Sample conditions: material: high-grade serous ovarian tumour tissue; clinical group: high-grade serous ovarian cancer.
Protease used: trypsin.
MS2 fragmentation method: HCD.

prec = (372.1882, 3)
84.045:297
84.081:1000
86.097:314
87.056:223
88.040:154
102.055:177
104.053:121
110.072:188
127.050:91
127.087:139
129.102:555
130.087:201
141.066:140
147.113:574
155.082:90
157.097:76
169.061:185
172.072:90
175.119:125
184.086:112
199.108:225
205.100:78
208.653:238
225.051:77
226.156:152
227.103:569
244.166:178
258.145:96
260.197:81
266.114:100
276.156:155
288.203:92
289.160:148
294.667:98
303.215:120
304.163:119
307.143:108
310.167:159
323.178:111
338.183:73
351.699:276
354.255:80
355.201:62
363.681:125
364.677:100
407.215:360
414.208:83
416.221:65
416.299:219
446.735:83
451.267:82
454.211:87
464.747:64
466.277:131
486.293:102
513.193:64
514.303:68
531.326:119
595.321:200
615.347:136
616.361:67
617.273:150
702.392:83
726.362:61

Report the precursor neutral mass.
Subtract 1.00728 from the m/z and multiply the result by 3: 1113.543 Da.

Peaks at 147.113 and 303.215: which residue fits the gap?
It works out to 156.102, which fits arginine (R) (residue mass 156.101).

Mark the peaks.
84.05 -> Imm-E-H2O | 84.08 -> Imm-K-NH3 | 86.10 -> Imm-L/I | 87.06 -> Imm-N | 88.04 -> Imm-D | 102.06 -> a1 | 129.10 -> y1-H2O | 130.09 -> y1-NH3 | 147.11 -> y1 | 169.06 -> b2-H2O | 208.65 -> y3(2+) | 266.11 -> b3-H2O | 303.22 -> y2 | 310.17 -> y8(3+) | 351.70 -> y6(2+) | 407.22 -> y7-H2O(2+) | 416.22 -> y7(2+) | 416.30 -> y3 | 464.75 -> y8(2+) | 513.19 -> int PEGND | 514.30 -> y4-NH3 | 531.33 -> y4 | 702.39 -> y6

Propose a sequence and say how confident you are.
EGPEGNDIRK
ID confidence: secure, 99%
Other contenders: n/a